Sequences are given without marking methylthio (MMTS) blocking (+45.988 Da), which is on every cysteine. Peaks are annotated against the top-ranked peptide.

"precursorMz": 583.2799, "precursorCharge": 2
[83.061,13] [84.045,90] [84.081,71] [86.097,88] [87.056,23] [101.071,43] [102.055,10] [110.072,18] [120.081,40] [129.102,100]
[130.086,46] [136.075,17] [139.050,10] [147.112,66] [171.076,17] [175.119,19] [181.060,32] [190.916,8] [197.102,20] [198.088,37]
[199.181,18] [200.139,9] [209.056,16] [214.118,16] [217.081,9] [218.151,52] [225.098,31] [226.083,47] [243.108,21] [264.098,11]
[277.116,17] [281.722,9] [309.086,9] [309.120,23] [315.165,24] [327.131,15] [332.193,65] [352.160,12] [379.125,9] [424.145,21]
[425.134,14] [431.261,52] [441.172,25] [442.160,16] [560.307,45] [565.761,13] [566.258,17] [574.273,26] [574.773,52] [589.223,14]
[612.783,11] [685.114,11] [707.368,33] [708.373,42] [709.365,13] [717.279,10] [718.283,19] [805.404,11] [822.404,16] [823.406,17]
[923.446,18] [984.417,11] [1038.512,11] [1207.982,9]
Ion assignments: {"y1 +K": 147.112, "y2 +A": 218.151, "y3 +N": 332.193, "y4 +V": 431.261, "y5 +E": 560.307, "y6 +F": 707.368, "y7 +D": 822.404, "y8 +T": 923.446, "b2 +QN": 243.108, "y1-18": 129.102, "y1-17": 130.086, "y2-18": 200.139, "y3-17": 315.165, "b2-18": 225.098, "b2-17": 226.083, "b3-17": 327.131, "b4-18": 441.172, "b4-17": 442.160, "b5-17": 589.223, "b6-18": 717.279, "a1": 101.071, "prec-18^2+": 574.273, "VN internal": 214.118, "TD internal": 217.081, "FE internal": 277.116, "Imm-E-18": 84.045, "Imm-K-17": 84.081, "Imm-N": 87.056, "Imm-E": 102.055, "Imm-F": 120.081, "y7 isotope": 823.406}
What it could be: {"QNTDFEVNAK": 0.99}
Elemental formula: C49H76N14O19
Calculated monoisotopic mass: 1164.5411 Da
Mass error: +3.5 ppm
Bond coverage: 8 of 9
Source protein: Basement membrane-specific heparan sulfate proteoglycan core protein (LOC103509453, A0A3Q0ITJ2)

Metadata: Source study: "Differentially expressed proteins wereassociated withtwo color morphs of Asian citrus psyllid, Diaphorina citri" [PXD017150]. Species sampled: Diaphorina citri. Digestion: trypsin. Instrument | Q Exactive.